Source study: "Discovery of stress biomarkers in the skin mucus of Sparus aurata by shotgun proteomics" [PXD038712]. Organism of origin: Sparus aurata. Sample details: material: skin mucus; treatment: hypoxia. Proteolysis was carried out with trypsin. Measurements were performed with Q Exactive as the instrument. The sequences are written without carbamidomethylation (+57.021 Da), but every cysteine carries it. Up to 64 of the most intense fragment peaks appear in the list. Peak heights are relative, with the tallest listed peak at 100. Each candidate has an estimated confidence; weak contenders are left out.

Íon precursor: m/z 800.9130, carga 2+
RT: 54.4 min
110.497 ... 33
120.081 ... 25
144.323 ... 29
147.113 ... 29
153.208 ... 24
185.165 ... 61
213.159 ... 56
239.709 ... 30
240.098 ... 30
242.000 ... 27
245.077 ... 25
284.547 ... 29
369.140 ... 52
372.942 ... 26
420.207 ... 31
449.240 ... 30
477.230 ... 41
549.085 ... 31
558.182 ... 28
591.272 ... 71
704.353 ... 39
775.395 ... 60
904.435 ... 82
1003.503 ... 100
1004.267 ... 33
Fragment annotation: [(1003.503, "y10"), (904.435, "y9"), (591.272, "y6"), (185.165, "a2"), (775.395, "y8"), (213.159, "b2"), (477.230, "y5"), (704.353, "y7"), (420.207, "y4"), (147.113, "y1")]
Potential peptides:
1. VLQQEVEAINGSADK (prob. 99%)
Modified residues: none; Elemental formula: C67H113N19O26; Calculated mass: 1599.8104 Da; Mass error: +0.6 ppm; Explained intensity: 56%; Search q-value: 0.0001; Measured neutral mass: 1599.811 Da; Residues whose order the peaks leave open: V1-L2, Q3-E5, S12-D14